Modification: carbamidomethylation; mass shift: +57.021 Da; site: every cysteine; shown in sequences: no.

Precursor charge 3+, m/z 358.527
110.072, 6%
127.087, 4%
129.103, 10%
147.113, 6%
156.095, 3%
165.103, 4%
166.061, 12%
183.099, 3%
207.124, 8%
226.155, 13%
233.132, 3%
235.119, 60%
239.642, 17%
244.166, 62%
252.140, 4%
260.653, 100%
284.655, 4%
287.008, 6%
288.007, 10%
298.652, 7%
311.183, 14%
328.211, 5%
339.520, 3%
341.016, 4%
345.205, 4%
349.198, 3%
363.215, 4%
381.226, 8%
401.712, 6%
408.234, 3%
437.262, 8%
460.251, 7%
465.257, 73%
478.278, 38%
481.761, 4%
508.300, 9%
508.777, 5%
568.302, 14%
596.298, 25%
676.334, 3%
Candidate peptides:
  GPRPGMPHPK - 0.99
Calculated mass: 1072.5600 Da | Explained intensity: 69% | Backbone bonds with an ion: 9 of 9 | Organism: Homo sapiens | Order not shown by the fragments: none
Annotated peaks: H immonium (110.072), a2 (127.087), y1-H2O (129.103), y1 (147.113), b3++ (156.095), internal PH-CO (207.124), y2-H2O (226.155), b5++ (233.132), internal PH (235.119), y4++ (239.642), y2 (244.166), b6++ (298.652), b3 (311.183), y9+++ (339.520), y3-H2O (363.215), y3 (381.226), b4 (408.234), a5 (437.262), y8++ (460.251), b5 (465.257), y4 (478.278), y9++ (508.777), a6 (568.302), b6 (596.298)

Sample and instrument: The sample was taken from Homo sapiens. Fragmentation type: HCD.